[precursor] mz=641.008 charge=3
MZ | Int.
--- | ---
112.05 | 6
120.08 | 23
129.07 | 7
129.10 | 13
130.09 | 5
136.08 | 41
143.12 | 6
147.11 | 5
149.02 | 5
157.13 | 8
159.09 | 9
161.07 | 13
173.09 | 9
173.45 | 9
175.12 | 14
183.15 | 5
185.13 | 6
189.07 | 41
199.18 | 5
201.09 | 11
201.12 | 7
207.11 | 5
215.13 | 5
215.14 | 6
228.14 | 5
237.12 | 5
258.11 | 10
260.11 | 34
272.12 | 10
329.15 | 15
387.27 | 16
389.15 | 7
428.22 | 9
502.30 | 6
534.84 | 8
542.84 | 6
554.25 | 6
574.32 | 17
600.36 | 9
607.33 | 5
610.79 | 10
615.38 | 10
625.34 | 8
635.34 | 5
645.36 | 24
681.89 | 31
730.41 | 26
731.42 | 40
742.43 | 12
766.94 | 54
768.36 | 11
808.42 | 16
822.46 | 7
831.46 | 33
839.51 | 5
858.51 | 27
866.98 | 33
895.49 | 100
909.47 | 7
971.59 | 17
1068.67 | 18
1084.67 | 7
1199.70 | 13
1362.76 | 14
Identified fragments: 175.12 y1+ +R, 387.27 y3+ +LV, 502.30 y4+ +D, 615.38 y5+ +I, 730.41 y6+ +D, 858.51 y7+ +K, 971.59 y8+ +L, 1084.67 y9+ +L, 542.84 y9++, 1199.70 y10+ +D, 600.36 y10++, 1362.76 y11+ +Y, 681.89 y11++, 731.42 y12++ +V, 766.94 y13++ +A, 831.46 y14++ +E, 866.98 y15++ +A, 895.49 y16++ +G, 189.07 b2+ +MG, 260.11 b3+ +A, 389.15 b4+ +E, 822.46 y14-H2O++, 161.07 a2+, 635.34 parent-NH3+++, 129.07 internal-GA, 173.09 internal-AE-CO, 201.09 internal-AE, 258.11 internal-GAE, 272.12 internal-AEA, 329.15 internal-GAEA, 136.08 imm(Y)
Potential peptides:
* MGAEAVYDLLKDIDLVR | 0.99
Calculated mass: 1920.0026 Da
Matched intensity: 70%

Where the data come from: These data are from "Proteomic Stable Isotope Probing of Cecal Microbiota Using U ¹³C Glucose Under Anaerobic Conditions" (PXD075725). Proteins extracted from anaerobic cultures, FASP trypsin digestion (30 kDa filters), desalted; 1 µg peptides on XSelect CSH C18 nanoLC, 90 min gradient, Orbitrap Fusion DDA, HCD MS2 at 30,000 resolution, 5 m/z isolation window. The sample: organism: mouse cecal microbiota; treatment: 100% U-13C glucose labelling; medium: deoxygenated M9 medium with 0.3 g/L sodium thioglycolate; setting: anaerobic incubation. Digested with trypsin. Mass spectrometer Orbitrap Fusion Lumos, fragmentation HCD.